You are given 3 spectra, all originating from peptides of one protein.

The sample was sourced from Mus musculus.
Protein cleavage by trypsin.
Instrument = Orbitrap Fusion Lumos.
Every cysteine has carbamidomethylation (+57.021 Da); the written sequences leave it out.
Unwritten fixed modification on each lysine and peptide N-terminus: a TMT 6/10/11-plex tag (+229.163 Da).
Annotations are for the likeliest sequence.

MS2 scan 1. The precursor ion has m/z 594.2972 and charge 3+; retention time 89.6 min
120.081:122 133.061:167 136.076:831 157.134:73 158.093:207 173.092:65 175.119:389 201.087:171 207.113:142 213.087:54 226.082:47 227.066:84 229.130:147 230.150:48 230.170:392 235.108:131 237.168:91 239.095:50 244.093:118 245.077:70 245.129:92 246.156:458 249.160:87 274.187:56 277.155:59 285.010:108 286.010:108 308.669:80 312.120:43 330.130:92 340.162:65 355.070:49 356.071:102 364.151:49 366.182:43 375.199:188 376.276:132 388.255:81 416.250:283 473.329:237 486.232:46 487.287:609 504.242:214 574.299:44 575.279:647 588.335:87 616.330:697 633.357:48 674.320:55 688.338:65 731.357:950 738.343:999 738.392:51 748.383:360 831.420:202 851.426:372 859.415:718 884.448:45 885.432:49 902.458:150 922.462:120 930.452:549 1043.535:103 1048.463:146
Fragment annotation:
  136.08 imm Y
  158.09 y1-NH3
  173.09 internal AE-CO
  175.12 y1
  201.09 internal AE
  207.11 internal YA-CO
  227.07 internal ED-H2O
  229.13 y2-NH3
  230.17 intact tag
  235.11 internal YA
  244.09 internal DQ
  245.08 internal ED
  246.16 y2
  249.16 internal LY-CO
  277.16 internal LY
  312.12 internal AEE-H2O
  330.13 internal AEE
  364.15 internal YAE
  375.20 y3
  388.26 a1
  416.25 b1
  486.23 y4-H2O
  487.29 b2
  504.24 y4
  575.28 y5
  588.34 a3
  616.33 b3
  674.32 y12-H2O(2+)
  731.36 b4
  738.34 y6
  831.42 a5
  851.43 y7
  859.42 b5
  902.46 a6
  922.46 y8
  930.45 b6
  1043.54 b7
Shortlist:
  WAEDQALYAEEAR (99%)

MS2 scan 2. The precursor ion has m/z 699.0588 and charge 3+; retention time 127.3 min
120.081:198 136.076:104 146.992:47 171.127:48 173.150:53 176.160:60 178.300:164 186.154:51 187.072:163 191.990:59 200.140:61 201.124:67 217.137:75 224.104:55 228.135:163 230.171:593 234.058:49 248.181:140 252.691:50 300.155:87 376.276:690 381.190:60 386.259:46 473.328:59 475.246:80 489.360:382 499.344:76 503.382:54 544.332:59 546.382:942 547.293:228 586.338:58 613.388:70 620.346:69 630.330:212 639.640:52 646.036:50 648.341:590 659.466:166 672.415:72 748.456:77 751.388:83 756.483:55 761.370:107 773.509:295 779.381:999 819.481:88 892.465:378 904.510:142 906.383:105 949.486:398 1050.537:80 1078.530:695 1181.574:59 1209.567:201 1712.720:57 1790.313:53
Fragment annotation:
  187.07 internal GE
  200.14 internal IN-CO
  228.14 internal IN
  230.17 intact tag
  300.16 internal IGE
  376.28 y1
  489.36 y2
  546.38 y3
  547.29 b3
  620.35 a4
  630.33 b4-H2O
  648.34 b4
  659.47 y4
  751.39 a5
  756.48 y5-NH3
  761.37 b5-H2O
  773.51 y5
  779.38 b5
  892.47 b6
  949.49 b7
  1050.54 a8
  1078.53 b8
  1181.57 a9
  1209.57 b9
Shortlist:
  STETMIGEMINLGLK (99%)

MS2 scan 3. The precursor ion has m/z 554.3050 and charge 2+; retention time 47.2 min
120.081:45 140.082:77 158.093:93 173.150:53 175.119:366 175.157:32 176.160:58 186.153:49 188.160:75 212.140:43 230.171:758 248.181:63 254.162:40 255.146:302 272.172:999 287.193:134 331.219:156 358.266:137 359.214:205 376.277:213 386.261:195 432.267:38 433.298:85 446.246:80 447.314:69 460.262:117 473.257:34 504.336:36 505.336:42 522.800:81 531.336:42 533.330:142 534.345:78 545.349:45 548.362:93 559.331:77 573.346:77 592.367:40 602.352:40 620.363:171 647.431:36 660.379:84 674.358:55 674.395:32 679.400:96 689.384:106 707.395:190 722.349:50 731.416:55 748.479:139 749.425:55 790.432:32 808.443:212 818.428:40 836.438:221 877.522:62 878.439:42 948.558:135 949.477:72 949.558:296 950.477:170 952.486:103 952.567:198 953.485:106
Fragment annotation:
  120.08 imm F
  158.09 y1-NH3
  175.12 y1
  230.17 intact tag
  254.16 y2-H2O
  255.15 y2-NH3
  272.17 y2
  287.19 b1
  358.27 a2
  386.26 b2
  505.34 a3
  533.33 b3
  592.37 a4
  602.35 b4-H2O
  620.36 b4
  679.40 a5
  689.38 b5-H2O
  707.40 b5
  722.35 y6
  808.44 a6
  818.43 b6-H2O
  836.44 b6
Shortlist:
  GVFSSEPR (99%)

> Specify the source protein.
Synemin (Synm, Q70IV5).